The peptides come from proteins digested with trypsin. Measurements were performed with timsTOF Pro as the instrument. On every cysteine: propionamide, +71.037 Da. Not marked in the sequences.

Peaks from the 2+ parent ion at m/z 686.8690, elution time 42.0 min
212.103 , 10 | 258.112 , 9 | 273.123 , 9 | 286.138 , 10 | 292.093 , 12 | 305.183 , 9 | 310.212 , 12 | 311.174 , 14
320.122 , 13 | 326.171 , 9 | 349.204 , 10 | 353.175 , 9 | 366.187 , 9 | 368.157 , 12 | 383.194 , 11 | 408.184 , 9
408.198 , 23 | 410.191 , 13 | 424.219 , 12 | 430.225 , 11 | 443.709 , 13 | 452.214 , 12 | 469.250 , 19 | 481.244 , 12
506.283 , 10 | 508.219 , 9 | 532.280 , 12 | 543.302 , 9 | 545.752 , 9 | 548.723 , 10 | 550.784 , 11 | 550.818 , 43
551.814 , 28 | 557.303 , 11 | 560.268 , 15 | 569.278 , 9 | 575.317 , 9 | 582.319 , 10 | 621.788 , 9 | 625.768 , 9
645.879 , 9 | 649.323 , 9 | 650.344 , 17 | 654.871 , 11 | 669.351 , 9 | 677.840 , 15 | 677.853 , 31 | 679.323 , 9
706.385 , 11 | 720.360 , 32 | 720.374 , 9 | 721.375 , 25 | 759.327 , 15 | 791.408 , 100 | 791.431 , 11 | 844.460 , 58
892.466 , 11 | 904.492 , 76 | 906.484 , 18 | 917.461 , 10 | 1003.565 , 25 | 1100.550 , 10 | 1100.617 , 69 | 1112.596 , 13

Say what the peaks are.
| m/z | ion |
|---|---|
| 791.41 | y7 |
| 904.49 | y8 |
| 1100.62 | y10 |
| 550.82 | y10^2+ |
| 677.85 | precursor-18^2+ |
| 1003.57 | y9 |
| 408.20 | y3 |
| 469.25 | b5 |
| 311.17 | int. NPV |
| 452.21 | b5-17 |
| 310.21 | int. PVI |
| 706.39 | b8-18 |
| 582.32 | b6 |
| 212.10 | int. NP |
| 720.37 | y6 |
| 273.12 | b3 |
| 649.32 | y5 |

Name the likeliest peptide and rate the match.
ASNPVIAAQLCSK
Assignment confidence: very strong
Alternatives: none